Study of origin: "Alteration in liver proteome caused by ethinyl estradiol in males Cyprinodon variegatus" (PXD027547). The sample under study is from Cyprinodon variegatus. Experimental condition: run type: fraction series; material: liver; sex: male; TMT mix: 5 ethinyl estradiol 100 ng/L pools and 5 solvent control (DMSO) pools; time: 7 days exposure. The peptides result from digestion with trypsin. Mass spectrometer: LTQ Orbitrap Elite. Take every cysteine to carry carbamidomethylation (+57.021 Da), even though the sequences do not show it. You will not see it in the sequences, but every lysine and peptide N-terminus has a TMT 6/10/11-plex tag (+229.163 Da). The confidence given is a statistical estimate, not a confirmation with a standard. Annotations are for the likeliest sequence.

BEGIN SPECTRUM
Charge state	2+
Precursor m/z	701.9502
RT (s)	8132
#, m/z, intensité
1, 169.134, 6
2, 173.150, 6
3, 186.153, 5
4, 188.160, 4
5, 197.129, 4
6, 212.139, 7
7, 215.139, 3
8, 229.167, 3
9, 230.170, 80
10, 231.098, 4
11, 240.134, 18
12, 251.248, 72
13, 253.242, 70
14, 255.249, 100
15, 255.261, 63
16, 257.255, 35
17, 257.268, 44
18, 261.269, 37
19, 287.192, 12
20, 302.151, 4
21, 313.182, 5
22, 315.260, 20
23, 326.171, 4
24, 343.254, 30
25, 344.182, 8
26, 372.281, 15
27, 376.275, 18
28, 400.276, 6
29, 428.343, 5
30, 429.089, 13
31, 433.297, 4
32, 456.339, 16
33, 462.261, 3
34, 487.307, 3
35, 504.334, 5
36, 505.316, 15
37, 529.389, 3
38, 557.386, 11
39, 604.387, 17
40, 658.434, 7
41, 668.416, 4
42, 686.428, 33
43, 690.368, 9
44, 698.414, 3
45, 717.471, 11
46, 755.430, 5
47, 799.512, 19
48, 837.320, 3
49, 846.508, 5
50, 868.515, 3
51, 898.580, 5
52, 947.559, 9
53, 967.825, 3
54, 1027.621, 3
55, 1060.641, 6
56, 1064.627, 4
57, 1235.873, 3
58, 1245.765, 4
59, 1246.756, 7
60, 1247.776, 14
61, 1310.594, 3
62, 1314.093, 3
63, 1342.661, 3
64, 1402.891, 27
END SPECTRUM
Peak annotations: intact tag (230.17), b(4) (686.43), b(1) (343.25), precursor (1402.89), a(1) (315.26), b(5) (799.51), y(1) (376.28), y(3) (604.39), b(2) (456.34), y(2) (505.32), b(3) (557.39), y(4) (717.47), y(6) (947.56), int. LTE (344.18), a(4) (658.43), y(7) (1060.64), y(5) (846.51), b(6) (898.58), a(2) (428.34), int. LTE-H2O (326.17), b(4)-H2O (668.42), a(3) (529.39), y(2)-H2O (487.31), b(7) (1027.62)
Leading candidate: LLTEIVEK - 99%
Chemical formula: C59[13C]8H117N11[15N]2O18; Precursor mass error: +0.7 ppm; Intensity explained: 37%; Stretches of unproven order: none